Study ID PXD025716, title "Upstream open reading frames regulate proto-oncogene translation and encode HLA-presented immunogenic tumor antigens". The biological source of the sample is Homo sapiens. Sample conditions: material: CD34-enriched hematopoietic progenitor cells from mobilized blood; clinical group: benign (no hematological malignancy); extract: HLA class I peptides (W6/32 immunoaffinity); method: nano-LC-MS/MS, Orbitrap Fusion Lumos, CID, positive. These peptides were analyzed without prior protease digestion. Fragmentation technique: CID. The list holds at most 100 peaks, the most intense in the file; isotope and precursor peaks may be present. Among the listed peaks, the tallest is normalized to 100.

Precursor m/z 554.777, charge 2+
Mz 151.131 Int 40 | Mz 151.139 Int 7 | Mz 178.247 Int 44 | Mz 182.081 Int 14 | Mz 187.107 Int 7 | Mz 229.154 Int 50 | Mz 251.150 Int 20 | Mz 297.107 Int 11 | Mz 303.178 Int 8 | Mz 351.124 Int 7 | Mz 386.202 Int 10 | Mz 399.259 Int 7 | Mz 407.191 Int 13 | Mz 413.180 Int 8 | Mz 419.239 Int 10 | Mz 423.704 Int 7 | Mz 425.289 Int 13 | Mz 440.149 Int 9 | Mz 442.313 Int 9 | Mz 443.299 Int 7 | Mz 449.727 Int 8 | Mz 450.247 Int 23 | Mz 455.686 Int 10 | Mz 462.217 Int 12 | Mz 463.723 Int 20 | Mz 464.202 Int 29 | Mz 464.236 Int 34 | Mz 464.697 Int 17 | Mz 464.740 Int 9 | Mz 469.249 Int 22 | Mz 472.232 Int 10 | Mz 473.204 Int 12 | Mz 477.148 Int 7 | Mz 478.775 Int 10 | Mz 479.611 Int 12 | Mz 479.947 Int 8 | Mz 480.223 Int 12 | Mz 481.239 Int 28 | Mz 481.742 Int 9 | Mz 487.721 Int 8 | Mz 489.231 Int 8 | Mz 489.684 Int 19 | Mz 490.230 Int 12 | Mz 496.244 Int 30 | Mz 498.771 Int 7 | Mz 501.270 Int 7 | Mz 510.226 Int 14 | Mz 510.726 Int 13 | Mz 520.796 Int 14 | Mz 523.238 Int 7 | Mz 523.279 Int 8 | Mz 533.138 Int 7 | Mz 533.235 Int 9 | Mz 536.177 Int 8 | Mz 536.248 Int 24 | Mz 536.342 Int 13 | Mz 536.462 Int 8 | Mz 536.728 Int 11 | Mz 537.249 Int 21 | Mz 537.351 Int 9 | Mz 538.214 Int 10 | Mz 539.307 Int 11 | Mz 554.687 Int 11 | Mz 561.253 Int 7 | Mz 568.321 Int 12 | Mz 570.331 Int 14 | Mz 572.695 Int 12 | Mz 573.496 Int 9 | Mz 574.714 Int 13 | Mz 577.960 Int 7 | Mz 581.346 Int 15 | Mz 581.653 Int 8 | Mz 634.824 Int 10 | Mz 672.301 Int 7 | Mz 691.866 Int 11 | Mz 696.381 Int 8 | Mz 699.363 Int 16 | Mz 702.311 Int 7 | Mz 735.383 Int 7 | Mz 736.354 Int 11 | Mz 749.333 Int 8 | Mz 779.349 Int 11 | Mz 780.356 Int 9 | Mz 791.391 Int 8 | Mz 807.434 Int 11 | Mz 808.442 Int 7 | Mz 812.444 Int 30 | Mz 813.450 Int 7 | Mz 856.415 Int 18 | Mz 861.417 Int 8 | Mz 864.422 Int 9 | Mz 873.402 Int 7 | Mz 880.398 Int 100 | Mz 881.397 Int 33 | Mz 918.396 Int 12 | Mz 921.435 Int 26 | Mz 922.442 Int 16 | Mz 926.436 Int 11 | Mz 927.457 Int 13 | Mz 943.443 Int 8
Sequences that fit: {"TPNRVMLDY": "highly likely, 90%"}
Calculated monoisotopic mass: 1107.5383 Da
Explained intensity: 12%
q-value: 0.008
Residues whose order the peaks leave open: T1-R4
Identified fragments: 182.081 y1, 297.107 y2, 464.236 b8++, 464.740 b8++ 13C, 469.249 b4, 568.321 b5, 699.363 b6, 812.444 b7, 813.450 b7 13C, 927.457 b8